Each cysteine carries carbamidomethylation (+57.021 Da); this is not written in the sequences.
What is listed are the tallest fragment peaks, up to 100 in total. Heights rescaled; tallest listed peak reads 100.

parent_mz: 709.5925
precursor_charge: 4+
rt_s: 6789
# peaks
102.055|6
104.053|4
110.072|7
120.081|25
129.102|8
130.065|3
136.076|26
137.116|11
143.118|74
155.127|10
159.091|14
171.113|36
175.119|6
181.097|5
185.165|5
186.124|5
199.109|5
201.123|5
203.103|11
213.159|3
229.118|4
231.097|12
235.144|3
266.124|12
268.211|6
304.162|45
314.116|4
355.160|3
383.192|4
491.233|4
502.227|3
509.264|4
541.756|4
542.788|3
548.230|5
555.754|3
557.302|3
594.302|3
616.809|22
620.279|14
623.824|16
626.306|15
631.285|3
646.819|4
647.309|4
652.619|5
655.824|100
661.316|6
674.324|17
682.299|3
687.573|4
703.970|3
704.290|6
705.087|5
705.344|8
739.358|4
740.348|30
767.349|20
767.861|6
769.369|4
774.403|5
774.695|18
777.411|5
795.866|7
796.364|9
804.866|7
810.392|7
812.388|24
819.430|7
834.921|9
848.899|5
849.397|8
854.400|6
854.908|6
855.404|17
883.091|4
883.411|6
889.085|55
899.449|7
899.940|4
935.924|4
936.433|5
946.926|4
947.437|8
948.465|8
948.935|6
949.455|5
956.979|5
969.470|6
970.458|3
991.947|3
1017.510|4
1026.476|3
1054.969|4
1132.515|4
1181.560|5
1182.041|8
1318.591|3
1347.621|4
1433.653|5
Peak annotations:
* 102.055 = immonium E
* 136.076 = immonium Y
* 143.118 = a2
* 159.091 = immonium W
* 171.113 = b2
* 175.119 = y1
* 201.123 = internal-VT
* 203.103 = internal-TE-CO
* 229.118 = internal-DI
* 231.097 = internal-TE
* 304.162 = y2
* 383.192 = b4-H2O
* 509.264 = y8 2+
* 548.230 = y4
* 616.809 = y10 2+
* 661.316 = y5
* 674.324 = y11 2+
* 705.087 = prec-H2O 4+
* 705.344 = prec-H2O 4+ isotope
* 774.403 = y6
* 774.695 = y19 3+
* 812.388 = y20 3+
* 848.899 = y13 2+
* 849.397 = y13 2+ isotope
* 855.404 = y21 3+
* 889.085 = y22 3+
* 948.935 = y15 2+
* 1054.969 = y17 2+
Candidate peptides:
1. AVTELGRPDAEYWN(+0.98)SQKDILEDER (confident, 98%)
Modifications: deamidation on N14
Error: +1.8 ppm
Explained intensity: 45%
Bond coverage: 15 of 23
Measured neutral mass: 2834.341 Da
Stretches of unproven order: A1-V2, G6-R7, P8-D9, A10-E11, Y12-W13, S15-Q16, K17-D18, E21-D22

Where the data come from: Species sampled: Homo sapiens. Which fragmentation method? HCD.